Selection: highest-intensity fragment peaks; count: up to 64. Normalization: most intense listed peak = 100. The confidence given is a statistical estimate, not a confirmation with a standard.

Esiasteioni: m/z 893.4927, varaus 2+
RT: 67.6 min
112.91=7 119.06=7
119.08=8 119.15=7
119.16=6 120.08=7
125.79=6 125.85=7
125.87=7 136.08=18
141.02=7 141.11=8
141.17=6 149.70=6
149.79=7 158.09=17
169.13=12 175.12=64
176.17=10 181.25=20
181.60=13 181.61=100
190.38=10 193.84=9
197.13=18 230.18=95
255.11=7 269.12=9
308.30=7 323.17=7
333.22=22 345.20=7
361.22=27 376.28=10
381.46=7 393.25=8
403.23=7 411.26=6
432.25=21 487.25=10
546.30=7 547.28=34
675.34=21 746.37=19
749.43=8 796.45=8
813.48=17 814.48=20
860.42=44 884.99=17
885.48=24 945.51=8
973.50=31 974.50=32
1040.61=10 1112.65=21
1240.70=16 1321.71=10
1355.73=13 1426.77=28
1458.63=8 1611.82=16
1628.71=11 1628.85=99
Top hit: (tmt)-MANQ(deam)ANIPVITLDR
Confidence in the match: low, 60%
Lower-ranked matches: (tmt)-MAN(deam)QANIPVITLDR - low, 40%
Same sequence; the site is what is uncertain.
Fragment annotation (top candidate): 175.12 = y1, 860.42 = b6, 974.50 = b7 isotope, 973.50 = b7, 361.22 = b1, 885.48 = parent-17^2+ isotope, 333.22 = a1, 675.34 = b4, 432.25 = b2, 746.37 = b5, 158.09 = y1-17, 813.48 = y7, 884.99 = parent-17^2+, 1240.70 = y11, 1040.61 = y9, 487.25 = y4-17, 945.51 = a7, 796.45 = y7-17, 546.30 = b3, 403.23 = y3

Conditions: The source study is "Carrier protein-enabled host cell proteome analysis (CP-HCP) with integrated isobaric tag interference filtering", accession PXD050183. Biological source: Escherichia coli. The sample: strain: DH5-alpha; material: cell lysate digest; medium: LB broth. The protease here was trypsin. Instrument: Orbitrap Fusion, HCD.